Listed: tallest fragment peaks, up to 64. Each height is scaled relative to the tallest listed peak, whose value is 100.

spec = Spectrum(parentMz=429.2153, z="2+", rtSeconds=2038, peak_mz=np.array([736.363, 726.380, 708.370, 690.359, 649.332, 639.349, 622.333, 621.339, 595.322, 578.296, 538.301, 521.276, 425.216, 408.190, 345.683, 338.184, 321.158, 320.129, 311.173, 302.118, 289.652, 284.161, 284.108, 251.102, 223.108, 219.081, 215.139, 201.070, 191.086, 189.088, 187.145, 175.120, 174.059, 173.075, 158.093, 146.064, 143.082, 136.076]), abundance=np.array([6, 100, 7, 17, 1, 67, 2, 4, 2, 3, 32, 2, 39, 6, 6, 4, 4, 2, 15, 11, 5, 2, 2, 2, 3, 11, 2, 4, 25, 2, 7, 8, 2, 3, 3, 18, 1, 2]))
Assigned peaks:
mz,ion
175.120,y1
338.184,y2
425.216,y3
538.301,y4
639.349,y5
726.380,y6
219.081,b2
320.129,b3
158.093,y1-NH3
321.158,y2-NH3
408.190,y3-NH3
521.276,y4-NH3
621.339,y5-H2O
311.173,y5-H2O++
708.370,y6-H2O
201.070,b2-H2O
302.118,b3-H2O
191.086,a2
187.145,internal TL-CO
189.088,internal ST
215.139,internal TL
223.108,internal SY-CO
251.102,internal SY
136.076,immonium Y
Best candidate: MSTLSYR
Confidence: very high, 99%
Calculated mass: 856.4113 Da
Explained intensity: 84%
Source protein: Type-1 angiotensin II receptor (AGTR1, P30556)
Residues whose order the peaks leave open: none

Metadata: The biological material was derived from Homo sapiens. The sample was digested using trypsin. Fragmentation mode: HCD.